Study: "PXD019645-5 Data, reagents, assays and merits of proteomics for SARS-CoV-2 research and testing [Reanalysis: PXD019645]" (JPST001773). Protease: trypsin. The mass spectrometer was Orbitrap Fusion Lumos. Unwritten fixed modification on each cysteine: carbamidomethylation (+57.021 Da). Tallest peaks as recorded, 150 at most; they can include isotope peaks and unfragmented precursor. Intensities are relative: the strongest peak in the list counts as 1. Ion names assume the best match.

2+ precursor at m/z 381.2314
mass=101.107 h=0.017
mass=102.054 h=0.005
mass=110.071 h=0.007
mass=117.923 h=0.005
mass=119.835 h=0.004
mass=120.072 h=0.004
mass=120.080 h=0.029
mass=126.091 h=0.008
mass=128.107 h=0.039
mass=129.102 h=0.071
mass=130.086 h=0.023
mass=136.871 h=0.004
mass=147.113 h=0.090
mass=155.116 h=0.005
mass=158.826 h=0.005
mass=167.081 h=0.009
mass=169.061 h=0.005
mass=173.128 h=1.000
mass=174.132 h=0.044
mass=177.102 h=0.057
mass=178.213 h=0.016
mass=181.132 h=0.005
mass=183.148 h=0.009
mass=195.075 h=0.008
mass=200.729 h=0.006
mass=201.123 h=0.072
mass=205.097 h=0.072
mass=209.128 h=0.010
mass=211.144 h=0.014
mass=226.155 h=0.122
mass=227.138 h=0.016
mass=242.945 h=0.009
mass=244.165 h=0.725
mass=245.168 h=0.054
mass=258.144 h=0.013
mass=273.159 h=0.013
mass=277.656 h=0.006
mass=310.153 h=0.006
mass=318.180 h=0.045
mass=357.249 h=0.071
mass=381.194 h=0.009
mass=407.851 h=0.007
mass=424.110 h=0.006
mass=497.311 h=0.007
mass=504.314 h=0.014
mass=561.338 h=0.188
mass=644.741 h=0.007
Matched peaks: 147.113 [y1+], 244.165 [y2+], 357.249 [y3+], 504.314 [y4+], 561.338 [y5+], 201.123 [b2+], 258.144 [b3+], 129.102 [y1-H2O+], 130.086 [y1-NH3+], 226.155 [y2-H2O+], 227.138 [y2-NH3+], 173.128 [a2+], 177.102 [int GF-CO], 183.148 [int LP-CO], 205.097 [int GF], 211.144 [int LP], 318.180 [int LGF], 101.107 [imm(K)], 120.080 [imm(F)], 174.132 [a2+ M+1], 245.168 [y2+ M+1]
Candidate: SLGFLPK
Est. probability: 0.75
Could also be: SIGFLPK, 0.10; SLGFIPK, 0.10
Leucine and isoleucine cannot be told apart here.